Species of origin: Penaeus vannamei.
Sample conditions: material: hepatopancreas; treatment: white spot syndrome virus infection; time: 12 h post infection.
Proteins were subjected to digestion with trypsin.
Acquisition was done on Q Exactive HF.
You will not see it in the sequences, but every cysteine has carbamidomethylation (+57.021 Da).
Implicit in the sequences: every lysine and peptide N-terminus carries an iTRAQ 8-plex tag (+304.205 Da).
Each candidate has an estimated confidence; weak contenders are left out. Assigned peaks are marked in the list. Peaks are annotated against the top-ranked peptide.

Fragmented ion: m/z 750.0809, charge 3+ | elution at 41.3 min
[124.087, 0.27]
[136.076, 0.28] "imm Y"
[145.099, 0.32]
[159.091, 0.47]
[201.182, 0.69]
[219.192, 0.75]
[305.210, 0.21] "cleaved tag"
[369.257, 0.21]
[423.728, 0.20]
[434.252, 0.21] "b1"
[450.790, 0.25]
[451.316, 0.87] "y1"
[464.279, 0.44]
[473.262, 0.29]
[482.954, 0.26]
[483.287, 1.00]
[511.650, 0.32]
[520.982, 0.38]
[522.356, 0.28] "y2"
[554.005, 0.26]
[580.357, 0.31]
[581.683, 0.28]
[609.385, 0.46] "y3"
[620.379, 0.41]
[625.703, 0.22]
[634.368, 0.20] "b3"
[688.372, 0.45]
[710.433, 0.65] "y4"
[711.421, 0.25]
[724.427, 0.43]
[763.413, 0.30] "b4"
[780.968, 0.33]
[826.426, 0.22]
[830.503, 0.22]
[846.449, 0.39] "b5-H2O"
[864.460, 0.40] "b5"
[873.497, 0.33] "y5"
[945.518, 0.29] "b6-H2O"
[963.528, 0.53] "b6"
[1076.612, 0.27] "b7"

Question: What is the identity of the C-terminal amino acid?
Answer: Lysine, i.e. K.

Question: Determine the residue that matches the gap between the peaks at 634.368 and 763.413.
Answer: The difference is 129.045, which corresponds to glutamate (E), residue mass 129.043.

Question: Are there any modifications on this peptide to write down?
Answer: No, none to report.

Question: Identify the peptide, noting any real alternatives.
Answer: ESIETVIGGNAYTSAK
Assignment confidence: confident

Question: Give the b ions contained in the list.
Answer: b1, b3, b4, b5, b6 and b7.